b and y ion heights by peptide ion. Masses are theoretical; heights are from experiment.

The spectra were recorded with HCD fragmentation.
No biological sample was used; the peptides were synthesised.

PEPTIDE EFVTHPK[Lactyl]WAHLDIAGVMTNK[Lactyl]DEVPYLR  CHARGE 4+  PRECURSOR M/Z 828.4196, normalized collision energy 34
175.119	39	y1
274.663	10	y4^2
288.203	12	y2
451.266	7	y3
548.319	100	y4
592.302	8	b15^3
614.293	10	b5
647.388	22	y5
653.322	7	b10^2
653.836	10	y10^2
767.378	41	b12^2
776.430	21	y6
807.407	9	b20^3
823.920	15	b13^2
859.438	8	b14^2
867.444	8	y21^3
887.949	50	b15^2
889.461	7	y15^2
891.457	43	y7
937.483	25	b16^2
1003.517	6	y17^2
1091.573	14	y8
1110.549	7	b19^2
1168.579	12	b9
1205.616	16	y9

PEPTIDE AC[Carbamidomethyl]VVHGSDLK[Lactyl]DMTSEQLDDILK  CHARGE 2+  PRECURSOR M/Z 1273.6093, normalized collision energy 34
147.113	72	y1
260.197	100	y2
373.281	71	y3
488.308	94	y4
624.292	86	b6

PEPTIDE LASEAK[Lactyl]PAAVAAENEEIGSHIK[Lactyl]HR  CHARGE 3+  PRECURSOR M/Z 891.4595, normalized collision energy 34
175.119	71	y1
185.128	20	b2
272.160	24	b3
312.178	25	y2
385.208	10	b7^2
401.203	22	b4
472.240	11	b5
512.294	31	y3
625.378	19	y4
796.395	9	y13^2
831.913	20	y14^2
849.469	21	y6
881.448	11	y15^2
906.490	52	y7
916.966	19	y16^2
1001.011	100	y18^2
1019.574	22	y8
1148.617	23	y9
1391.703	32	y11
1520.745	26	y12
1591.782	27	y13
1662.819	28	y14

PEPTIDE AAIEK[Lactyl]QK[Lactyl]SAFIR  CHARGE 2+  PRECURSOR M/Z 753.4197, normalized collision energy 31
143.081	36	b2
175.119	83	y1
288.203	22	y2
385.208	18	b4
435.271	30	y3
457.253	3	b7^2
500.769	1	b8^2
506.309	27	y4
536.288	2	b9^2
561.319	28	y8^2
585.324	13	b5
593.341	70	y5
625.841	5	y9^2
666.364	5	b11^2
682.383	8	y10^2
713.383	8	b6
717.901	1	y11^2
793.457	69	y6
913.499	6	b7
921.515	100	y7
1000.531	1	b8
1071.568	1	b9
1121.631	64	y8
1250.674	54	y9
1363.758	4	y10

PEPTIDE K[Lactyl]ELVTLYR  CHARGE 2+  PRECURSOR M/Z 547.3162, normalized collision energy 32
175.119	26	y1
322.187	2	b5^2
326.195	1	y5^2
330.166	56	b2
338.182	10	y2
443.250	37	b3
447.258	3	y7^2
451.266	7	y3
460.260	1	b7^2
542.318	6	b4
552.314	53	y4
651.382	47	y5
764.466	100	y6
893.509	36	y7

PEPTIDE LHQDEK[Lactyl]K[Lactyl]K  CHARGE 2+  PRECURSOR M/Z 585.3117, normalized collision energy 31
147.113	45	y1
251.150	91	b2
347.229	17	y2
379.209	14	b3
412.201	4	b6^2
494.236	5	b4
528.770	100	y7^2
547.345	10	y3
623.278	5	b5
676.388	5	y4
791.415	12	y5
823.394	25	b6
919.473	45	y6
1023.511	5	b7
1056.532	1	y7

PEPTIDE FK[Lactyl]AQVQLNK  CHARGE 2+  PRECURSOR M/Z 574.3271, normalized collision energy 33
147.113	17	y1
261.156	21	y2
348.192	34	b2
374.240	15	y3
387.711	2	b6^2
419.229	16	b3
500.793	4	y8^2
502.298	16	y4
547.287	7	b4
601.367	20	y5
646.356	6	b5
729.425	15	y6
774.414	3	b6
800.462	100	y7
1000.579	12	y8

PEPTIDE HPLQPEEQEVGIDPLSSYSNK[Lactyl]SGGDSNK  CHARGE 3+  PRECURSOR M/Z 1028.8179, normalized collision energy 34
147.113	27	y1
235.119	55	b2
261.156	19	y2
463.215	27	y4
476.262	100	b4
577.258	53	y6
664.290	93	y7
959.458	32	b8
978.449	36	y9
1065.481	53	y10
1088.501	48	b9
1187.569	36	b10
1228.544	51	y11
1244.591	75	b11
1315.576	68	y12
1402.608	65	y13
1472.702	55	b13
1612.745	57	y15